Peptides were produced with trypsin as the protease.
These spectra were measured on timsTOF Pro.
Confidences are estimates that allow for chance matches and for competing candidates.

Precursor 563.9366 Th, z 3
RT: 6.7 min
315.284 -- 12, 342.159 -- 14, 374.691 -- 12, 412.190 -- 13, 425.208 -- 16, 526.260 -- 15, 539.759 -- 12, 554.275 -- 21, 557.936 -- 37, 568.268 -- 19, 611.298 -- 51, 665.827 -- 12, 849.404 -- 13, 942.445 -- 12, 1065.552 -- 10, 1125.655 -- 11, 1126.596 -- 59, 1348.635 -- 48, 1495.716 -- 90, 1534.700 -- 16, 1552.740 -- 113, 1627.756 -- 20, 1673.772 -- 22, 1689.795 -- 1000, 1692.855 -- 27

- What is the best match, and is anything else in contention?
  HGFGGVGQTTHGQHNR
Posterior probability: 0.99

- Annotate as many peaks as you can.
  b3 = 342.159 | b9-H2O++ = 412.190 | y7++ = 425.208 | y9++ = 539.759 | y4 = 554.275 | p-H2O+++ = 557.936 | y10++ = 568.268 | y5 = 611.298 | y13-H2O++ = 665.827 | y7 = 849.404 | b10 = 942.445 | y13 = 1348.635 | y14 = 1495.716 | y15-H2O = 1534.700 | y15 = 1552.740 | p = 1689.795

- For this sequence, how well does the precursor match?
  The theoretical m/z is 563.9366, which gives an error of 0.0 ppm.

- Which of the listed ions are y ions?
  y4, y5, y7, y9, y10, y13, y14 and y15.

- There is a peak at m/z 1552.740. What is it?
  The peak at m/z 1552.740 comes from y15, that is, the last 15 residues (GFGGVGQTTHGQHNR), charge 1+.

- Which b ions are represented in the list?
  b3 and b10.